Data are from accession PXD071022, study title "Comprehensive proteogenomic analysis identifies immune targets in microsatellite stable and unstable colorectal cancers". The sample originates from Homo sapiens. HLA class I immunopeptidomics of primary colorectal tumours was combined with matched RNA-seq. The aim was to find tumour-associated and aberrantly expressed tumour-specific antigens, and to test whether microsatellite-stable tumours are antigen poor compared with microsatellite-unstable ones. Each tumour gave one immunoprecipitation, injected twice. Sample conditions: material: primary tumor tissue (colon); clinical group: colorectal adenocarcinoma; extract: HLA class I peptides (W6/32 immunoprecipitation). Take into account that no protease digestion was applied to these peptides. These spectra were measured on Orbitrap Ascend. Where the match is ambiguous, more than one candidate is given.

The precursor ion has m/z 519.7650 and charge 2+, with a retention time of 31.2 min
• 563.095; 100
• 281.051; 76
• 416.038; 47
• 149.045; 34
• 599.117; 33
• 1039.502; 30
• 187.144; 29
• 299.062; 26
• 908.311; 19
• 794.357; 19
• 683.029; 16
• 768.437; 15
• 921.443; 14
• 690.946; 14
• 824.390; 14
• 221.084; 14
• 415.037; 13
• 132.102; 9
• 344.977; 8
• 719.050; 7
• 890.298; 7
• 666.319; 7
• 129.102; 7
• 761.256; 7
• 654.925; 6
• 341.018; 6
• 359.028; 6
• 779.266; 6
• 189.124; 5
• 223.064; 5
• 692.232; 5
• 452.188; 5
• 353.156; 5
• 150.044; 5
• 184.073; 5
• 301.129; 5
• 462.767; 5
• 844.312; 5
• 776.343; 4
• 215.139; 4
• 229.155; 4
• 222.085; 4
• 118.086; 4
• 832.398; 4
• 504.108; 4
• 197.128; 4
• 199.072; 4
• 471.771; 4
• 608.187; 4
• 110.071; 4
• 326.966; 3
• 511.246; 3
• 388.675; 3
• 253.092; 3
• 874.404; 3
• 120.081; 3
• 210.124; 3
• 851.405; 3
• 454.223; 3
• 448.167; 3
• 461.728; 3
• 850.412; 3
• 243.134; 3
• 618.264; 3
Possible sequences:
1. TLAQHDPSAV (90%)
Modifications: none
Molecular formula: C44H71N13O16
Theoretical neutral mass: 1037.5142 Da
Cleavages seen: 4 of 9
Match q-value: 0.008
Protein match: Nuclear pore complex protein Nup160 (NUP160, Q12769)
Position in protein: 1195-1204
Species: Homo sapiens
Neutral mass: 1037.515 Da
Fragment assignments: a2 187.144, b9 921.443, y8 824.390, b6 666.319, y2 189.124, b2 215.139, y1 118.086, b8-18 832.398, b2-18 197.128, Imm-H 110.071, prec-17(2+) 511.246, b8 850.412